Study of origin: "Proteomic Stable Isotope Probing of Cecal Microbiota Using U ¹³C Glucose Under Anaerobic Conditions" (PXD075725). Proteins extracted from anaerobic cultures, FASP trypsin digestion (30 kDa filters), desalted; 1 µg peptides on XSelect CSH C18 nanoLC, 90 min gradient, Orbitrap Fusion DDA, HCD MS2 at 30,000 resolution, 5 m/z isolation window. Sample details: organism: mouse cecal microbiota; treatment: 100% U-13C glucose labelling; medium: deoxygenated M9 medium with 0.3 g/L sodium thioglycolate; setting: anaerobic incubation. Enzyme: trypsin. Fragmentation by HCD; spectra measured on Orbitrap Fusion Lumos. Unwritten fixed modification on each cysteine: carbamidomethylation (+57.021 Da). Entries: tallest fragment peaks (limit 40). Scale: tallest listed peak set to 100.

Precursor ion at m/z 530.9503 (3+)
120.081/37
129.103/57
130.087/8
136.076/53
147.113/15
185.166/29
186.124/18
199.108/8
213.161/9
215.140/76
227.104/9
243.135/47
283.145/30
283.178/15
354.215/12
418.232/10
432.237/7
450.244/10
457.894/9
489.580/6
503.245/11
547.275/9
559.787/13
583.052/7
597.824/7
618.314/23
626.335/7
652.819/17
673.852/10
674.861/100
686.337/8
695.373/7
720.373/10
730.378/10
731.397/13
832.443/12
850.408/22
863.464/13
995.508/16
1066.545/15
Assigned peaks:
129.103,y1-H2O
130.087,y1-NH3
136.076,imm. Y
147.113,y1
186.124,int. GK
199.108,int. EP-CO
215.140,a2
227.104,int. EP
243.135,b2
283.178,int. PGK
354.215,int. PGKA
418.232,y4
450.244,y13+++
547.275,y5
597.824,y11++
618.314,y6
626.335,y12++
674.861,y13++
730.378,y14-H2O++
731.397,y7
832.443,y8
995.508,y9
1066.545,y10
First choice: IEPGKAYTLAEAAEK (0.99)
PTMs: none
Precursor mass error: -0.6 ppm
Matched intensity: 69%
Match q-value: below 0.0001
Neutral mass: 1589.829 Da
Residues whose order the peaks leave open: I1-E2, A12-E14